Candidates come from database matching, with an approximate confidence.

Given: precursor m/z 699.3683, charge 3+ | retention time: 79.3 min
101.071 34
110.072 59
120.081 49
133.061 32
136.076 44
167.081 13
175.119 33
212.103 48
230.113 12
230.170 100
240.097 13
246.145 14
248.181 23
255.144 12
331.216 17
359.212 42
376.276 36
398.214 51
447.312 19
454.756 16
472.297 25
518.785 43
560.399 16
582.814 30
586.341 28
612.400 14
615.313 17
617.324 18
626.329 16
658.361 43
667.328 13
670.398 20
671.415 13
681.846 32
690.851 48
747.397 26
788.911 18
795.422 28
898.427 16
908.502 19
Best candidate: (+229.16)-EAVEHLQQSELTQQLN
Reliability: confident
PTMs: a TMT 6/10/11-plex tag on the N-terminus | Formula: C86[13C]4H147N24[15N]O32 | Theoretical neutral mass: 2095.0749 Da | Error: +3.9 ppm | Share of listed intensity explained: 65% | Backbone bonds with an ion: 11 of 15 | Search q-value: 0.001 | From protein: Apolipoprotein A-IV (APOA4, A0A8P0SHW2) | Protein positions: 44-59 | Species: Canis lupus | Precursor neutral mass: 2095.083 Da
Peaks accounted for:
101.071 34 imm Q
110.072 59 imm H
120.081 49 none
133.061 32 y1
136.076 44 none
167.081 13 none
175.119 33 none
212.103 48 internal-TQ-H2O
230.113 12 internal-TQ
230.170 100 cleaved tag
240.097 13 none
246.145 14 y2
248.181 23 none
255.144 12 none
331.216 17 a1
359.212 42 b1
376.276 36 none
398.214 51 b5++
447.312 19 none
454.756 16 b6++
472.297 25 none
518.785 43 b7++
560.399 16 none
582.814 30 b8++
586.341 28 none
612.400 14 none
615.313 17 none
617.324 18 b9-H2O++
626.329 16 b9++
658.361 43 b4
667.328 13 none
670.398 20 none
671.415 13 none
681.846 32 b10-H2O++
690.851 48 b10++
747.397 26 b11++
788.911 18 b12-H2O++
795.422 28 b5
898.427 16 none
908.502 19 b6

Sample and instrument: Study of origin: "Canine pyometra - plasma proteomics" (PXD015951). The material is from Canis lupus familiaris. The sample: material: blood plasma. Digested with trypsin. Mass spectrometer used: Q Exactive Plus.